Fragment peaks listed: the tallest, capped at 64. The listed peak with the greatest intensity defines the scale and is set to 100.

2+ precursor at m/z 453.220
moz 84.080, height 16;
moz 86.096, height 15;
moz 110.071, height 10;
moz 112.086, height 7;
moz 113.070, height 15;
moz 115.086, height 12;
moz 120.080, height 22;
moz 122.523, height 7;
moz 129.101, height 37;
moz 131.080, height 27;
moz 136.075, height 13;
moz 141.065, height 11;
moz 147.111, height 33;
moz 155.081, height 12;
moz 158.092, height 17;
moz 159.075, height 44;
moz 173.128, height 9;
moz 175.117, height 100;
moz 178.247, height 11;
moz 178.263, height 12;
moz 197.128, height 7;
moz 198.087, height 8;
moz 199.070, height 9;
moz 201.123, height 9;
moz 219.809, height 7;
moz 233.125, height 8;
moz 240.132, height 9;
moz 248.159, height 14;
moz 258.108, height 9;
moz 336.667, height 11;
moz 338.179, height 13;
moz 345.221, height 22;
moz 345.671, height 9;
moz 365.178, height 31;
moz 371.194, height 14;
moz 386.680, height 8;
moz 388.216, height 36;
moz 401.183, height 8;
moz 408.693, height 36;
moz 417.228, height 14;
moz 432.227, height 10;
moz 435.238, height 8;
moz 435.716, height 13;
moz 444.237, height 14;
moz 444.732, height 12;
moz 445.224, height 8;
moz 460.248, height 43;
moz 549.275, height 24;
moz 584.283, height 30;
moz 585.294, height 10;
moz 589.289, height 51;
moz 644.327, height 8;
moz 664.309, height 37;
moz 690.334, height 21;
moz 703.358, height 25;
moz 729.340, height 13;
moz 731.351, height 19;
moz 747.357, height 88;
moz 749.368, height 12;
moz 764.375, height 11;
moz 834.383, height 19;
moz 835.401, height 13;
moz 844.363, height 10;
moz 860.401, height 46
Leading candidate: ASGTEDAVR
Certainty: 0.99
Lower-ranked matches: n/a
Modified residues: none | Chemical formula: C35H60N12O16 | Monoisotopic mass: 904.4250 Da | Matched intensity: 45% | Cleavages seen: 7 of 8 | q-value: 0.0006 | Measured neutral mass: 904.425 Da | Order not shown by the fragments: A7-V8
Fragment matches: 175.117 -> y1, 345.221 -> y3, 460.248 -> y4, 589.289 -> y5, 690.334 -> y6, 345.671 -> y6++, 747.357 -> y7, 834.383 -> y8, 159.075 -> b2, 158.092 -> y1-NH3, 336.667 -> y6-H2O++, 729.340 -> y7-H2O, 365.178 -> y7-H2O++, 408.693 -> y8-H2O++, 141.065 -> b2-H2O, 198.087 -> b3-H2O, 131.080 -> a2, 112.086 -> imm(R-NH3)

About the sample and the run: The sample: organism: Saccharomyces cerevisiae. Enzyme used for proteolysis: trypsin. For these spectra the fragmentation method was HCD.